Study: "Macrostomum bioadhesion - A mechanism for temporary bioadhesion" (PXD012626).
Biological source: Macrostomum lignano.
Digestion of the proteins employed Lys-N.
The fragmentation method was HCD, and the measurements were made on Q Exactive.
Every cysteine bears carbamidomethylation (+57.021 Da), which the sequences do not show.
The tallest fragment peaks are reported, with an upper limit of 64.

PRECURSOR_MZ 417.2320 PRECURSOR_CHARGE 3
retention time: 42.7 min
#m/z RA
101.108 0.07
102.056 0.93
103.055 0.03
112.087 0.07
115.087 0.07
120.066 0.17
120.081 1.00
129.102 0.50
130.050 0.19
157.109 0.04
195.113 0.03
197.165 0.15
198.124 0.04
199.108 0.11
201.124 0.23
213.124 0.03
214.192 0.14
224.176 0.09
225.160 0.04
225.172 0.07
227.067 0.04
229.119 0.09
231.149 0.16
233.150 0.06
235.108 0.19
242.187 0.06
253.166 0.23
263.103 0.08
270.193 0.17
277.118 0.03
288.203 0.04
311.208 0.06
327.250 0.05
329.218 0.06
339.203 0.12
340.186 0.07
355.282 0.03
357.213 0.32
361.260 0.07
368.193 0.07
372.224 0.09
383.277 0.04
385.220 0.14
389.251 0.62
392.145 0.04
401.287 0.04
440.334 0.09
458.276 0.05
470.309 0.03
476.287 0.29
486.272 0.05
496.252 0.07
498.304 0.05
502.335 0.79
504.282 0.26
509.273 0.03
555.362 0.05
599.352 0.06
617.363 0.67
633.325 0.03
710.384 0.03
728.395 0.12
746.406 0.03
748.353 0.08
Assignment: KIDFEDIRLT (confidence 0.99)
PTMs: none
Theoretical neutral mass: 1248.6714 Da
Fragment annotation: 101.11 a1; 102.06 y1-H2O; 112.09 immonium R-NH3; 120.07 y1; 120.08 immonium F; 201.12 internal ID-CO; 214.19 a2; 224.18 b2-H2O; 225.16 b2-NH3; 229.12 internal ID; 233.15 y2; 235.11 internal DF-CO; 242.19 b2; 263.10 internal DF; 270.19 internal IR; 277.12 internal FE; 329.22 a3; 339.20 b3-H2O; 340.19 b3-NH3; 357.21 b3; 372.22 y3-NH3; 383.28 internal IRL; 385.22 internal DIR; 389.25 y3; 392.15 internal DFE; 476.29 a4; 486.27 b4-H2O; 498.30 internal DIRL; 502.34 y4; 504.28 b4; 509.27 b8++; 599.35 y5-H2O; 617.36 y5; 633.33 b5; 728.40 y6-H2O; 746.41 y6; 748.35 b6